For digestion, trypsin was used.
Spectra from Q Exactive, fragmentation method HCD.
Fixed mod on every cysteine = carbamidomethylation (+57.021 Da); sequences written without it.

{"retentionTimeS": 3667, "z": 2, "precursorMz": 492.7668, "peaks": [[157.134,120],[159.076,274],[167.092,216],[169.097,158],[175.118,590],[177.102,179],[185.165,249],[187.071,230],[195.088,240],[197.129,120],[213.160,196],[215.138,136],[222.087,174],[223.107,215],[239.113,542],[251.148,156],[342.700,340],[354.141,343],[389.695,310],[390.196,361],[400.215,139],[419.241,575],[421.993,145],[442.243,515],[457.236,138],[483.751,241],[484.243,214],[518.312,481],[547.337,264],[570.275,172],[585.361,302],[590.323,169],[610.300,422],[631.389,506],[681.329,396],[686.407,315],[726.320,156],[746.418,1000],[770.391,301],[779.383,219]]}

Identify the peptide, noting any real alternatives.
THDLPFVR
Match confidence: confident, 99%
Lower-ranked matches: -

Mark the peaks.
175.118 is y_1, 518.312 is y_4, 631.389 is y_5, 746.418 is y_6, 442.243 is y_7++, 239.113 is b_2, 354.141 is b_3

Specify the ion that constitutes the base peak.
The peak at m/z 746.418 comes from y_6, that is, the last 6 residues (DLPFVR), charge 1+.

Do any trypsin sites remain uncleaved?
Count: 0.

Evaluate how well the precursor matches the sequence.
Computed m/z 492.7667, giving +0.2 ppm error.